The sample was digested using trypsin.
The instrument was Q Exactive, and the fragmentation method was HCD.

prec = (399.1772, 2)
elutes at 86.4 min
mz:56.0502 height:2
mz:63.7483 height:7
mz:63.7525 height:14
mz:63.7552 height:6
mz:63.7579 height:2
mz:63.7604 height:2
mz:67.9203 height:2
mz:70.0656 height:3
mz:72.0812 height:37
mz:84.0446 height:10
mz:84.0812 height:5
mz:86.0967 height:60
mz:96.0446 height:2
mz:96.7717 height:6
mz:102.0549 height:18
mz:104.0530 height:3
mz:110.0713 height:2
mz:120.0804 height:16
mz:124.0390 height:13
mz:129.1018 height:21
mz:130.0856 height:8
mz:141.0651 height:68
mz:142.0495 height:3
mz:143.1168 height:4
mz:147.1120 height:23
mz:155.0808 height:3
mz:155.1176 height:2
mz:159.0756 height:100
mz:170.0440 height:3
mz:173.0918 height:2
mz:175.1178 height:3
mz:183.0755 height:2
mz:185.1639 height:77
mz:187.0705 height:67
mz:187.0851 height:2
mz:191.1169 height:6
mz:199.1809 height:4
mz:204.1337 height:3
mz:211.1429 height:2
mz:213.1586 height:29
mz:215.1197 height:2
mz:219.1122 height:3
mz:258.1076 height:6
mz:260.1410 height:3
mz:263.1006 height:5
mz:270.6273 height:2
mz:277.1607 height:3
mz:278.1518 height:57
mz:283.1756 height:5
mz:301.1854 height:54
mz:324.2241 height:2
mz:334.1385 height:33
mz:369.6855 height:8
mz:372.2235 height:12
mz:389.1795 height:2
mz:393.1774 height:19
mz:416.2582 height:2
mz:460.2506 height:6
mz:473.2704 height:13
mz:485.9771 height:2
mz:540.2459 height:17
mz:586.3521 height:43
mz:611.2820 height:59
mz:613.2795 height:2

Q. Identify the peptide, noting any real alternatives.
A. GEAFDMK
Probability correct: 0.98
Alternatives: none

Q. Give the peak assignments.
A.
* 84.0446 = imm. E-18
* 84.0812 = imm. K-17
* 102.0549 = imm. E
* 104.0530 = imm. M
* 120.0804 = imm. F
* 129.1018 = y1-18
* 130.0856 = y1-17
* 147.1120 = y1
* 159.0756 = a2
* 187.0705 = b2
* 258.1076 = b3
* 260.1410 = y2-18
* 270.6273 = y4^2
* 278.1518 = y2
* 334.1385 = internal AFD
* 393.1774 = y3
* 540.2459 = y4
* 611.2820 = y5
Likely co-fragmented peptide: VILTAPGK (2+, m/z 399.76): y2 204.1337, b2 213.1586, y3 301.1854, y4 372.2235, y5 473.2704, y6 586.3521